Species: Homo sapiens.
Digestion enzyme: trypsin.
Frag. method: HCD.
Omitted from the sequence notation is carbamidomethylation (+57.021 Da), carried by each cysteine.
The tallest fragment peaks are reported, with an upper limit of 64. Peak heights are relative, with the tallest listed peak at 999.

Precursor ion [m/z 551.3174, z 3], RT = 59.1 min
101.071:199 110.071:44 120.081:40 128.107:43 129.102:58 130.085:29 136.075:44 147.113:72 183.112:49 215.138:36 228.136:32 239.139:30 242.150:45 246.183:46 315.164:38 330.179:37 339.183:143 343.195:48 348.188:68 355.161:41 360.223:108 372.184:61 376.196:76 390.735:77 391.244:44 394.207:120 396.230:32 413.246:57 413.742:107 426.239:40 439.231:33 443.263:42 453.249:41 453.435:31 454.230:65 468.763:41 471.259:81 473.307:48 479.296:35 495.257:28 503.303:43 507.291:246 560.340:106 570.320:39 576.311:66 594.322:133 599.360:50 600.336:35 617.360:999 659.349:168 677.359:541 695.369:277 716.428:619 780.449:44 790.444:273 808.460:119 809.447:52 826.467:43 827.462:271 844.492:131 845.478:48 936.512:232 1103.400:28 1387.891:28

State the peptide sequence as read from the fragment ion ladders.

The precursor sits at m/z 551.3174 with charge 3+, so the neutral mass is 1650.930 Da.

In the y series, reading runs from the C-terminus and begins at water plus a proton (19.018):
y1 147.113: +128.095 = K
y2 246.183: +99.070 = V
y3 360.223: +114.040 = N
y4 473.307: +113.084 = L/I
y5 560.340: +87.033 = S
y6 617.360: +57.020 = G
y7 716.428: +99.068 = V
y8 844.492: +128.064 = Q
Gap from the last y ion to MH+: 807.45 = an unread stretch

b series, read from the N-terminus, beginning at a proton (1.007):
b 394.207: +393.200 = an unread stretch
b 507.291: +113.084 = L/I
b 594.322: +87.031 = S
b 695.369: +101.047 = T
b 808.460: +113.091 = L/I
b 936.512: +128.052 = Q

From these steps alone: (393.200 Da)LSTLQVGSLNVK. Any L could be I.

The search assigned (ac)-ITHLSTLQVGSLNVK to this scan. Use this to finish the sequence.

393.200 = (ac)-ITH (calculated 393.201)
The whole peptide comes to 1650.930 Da, against 1650.930 measured.

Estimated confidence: 0.99
Explained peaks:
101.071 → immonium Q
110.071 → immonium H
128.107 → a1
129.102 → y1-H2O
130.085 → y1-NH3
147.113 → y1
215.138 → int. TL
228.136 → int. QV
239.139 → b2-H2O
242.150 → int. LQ
246.183 → y2
315.164 → int. SLN
339.183 → b6-H2O++
343.195 → y3-NH3
348.188 → b6++
360.223 → y3
372.184 → int. QVGS
376.196 → b3-H2O
394.207 → b3
413.742 → y8-H2O++
439.231 → int. THLS
468.763 → b8++
473.307 → y4
479.296 → a4
507.291 → b4
560.340 → y5
576.311 → b5-H2O
594.322 → b5
600.336 → y6-NH3
617.360 → y6
677.359 → b6-H2O
695.369 → b6
716.428 → y7
790.444 → b7-H2O
808.460 → b7
826.467 → precursor++
827.462 → y8-NH3
844.492 → y8
936.512 → b8